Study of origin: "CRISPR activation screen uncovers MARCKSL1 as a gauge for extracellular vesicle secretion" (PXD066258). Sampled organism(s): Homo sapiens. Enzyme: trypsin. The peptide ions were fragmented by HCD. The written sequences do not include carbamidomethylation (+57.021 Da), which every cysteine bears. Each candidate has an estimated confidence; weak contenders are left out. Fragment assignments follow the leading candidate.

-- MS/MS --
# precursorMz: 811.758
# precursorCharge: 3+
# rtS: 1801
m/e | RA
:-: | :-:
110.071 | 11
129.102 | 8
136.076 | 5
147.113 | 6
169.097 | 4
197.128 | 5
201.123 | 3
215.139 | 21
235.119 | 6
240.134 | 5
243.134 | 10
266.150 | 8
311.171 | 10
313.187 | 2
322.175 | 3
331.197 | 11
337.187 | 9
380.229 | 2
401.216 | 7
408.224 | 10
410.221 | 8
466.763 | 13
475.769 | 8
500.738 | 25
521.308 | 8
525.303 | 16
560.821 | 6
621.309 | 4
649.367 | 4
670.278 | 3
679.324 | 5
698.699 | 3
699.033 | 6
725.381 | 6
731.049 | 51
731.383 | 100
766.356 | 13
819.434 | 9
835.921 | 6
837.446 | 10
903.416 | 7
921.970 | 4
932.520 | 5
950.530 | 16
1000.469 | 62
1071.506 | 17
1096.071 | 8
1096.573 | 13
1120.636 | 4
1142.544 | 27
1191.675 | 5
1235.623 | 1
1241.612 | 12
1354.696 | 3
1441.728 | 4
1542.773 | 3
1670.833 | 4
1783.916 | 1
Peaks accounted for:
| m/z | ion |
|---|---|
| 110.07 | H immonium |
| 129.10 | y(1)-H2O |
| 147.11 | y(1) |
| 169.10 | internal PA |
| 201.12 | internal SL |
| 215.14 | a(2) |
| 235.12 | internal PH |
| 240.13 | internal PAA |
| 243.13 | b(2) |
| 266.15 | internal PPA |
| 311.17 | internal PAAA |
| 313.19 | y(3)-H2O |
| 322.18 | b(3)-H2O |
| 331.20 | y(3) |
| 337.19 | internal PPAA |
| 408.22 | internal PPAAA |
| 500.74 | y(10)²⁺ |
| 521.31 | internal PPAAAI |
| 621.31 | y(13)²⁺ |
| 679.32 | y(7) |
| 698.70 | y(23)³⁺ |
| 699.03 | y(23)³⁺ M+1 |
| 731.05 | y(24)³⁺ |
| 731.38 | y(24)³⁺ M+1 |
| 766.36 | y(8) |
| 835.92 | y(18)²⁺ |
| 903.42 | y(9) |
| 1000.47 | y(10) |
| 1071.51 | y(11) |
| 1096.07 | y(24)²⁺ |
| 1096.57 | y(24)²⁺ M+1 |
| 1142.54 | y(12) |
| 1241.61 | y(13) |
| 1354.70 | y(14) |
| 1441.73 | y(15) |
| 1542.77 | y(16) |
| 1670.83 | y(18) |
| 1783.92 | y(19) |
Peptide call: ELPPAAAIGATSLVAAPHSSSSSPSK
Estimated confidence: 99%
Modified residues: none
Chemical formula: C105H173N29O37
Protein: GTPase-activating protein and VPS9 domain-containing protein 1 (GAPVD1, Q14C86)
Location: 928-953
Protein's organism: Homo sapiens
Residues the ladder does not order: E1-L2, P4-A7, G9-A10, P24-S25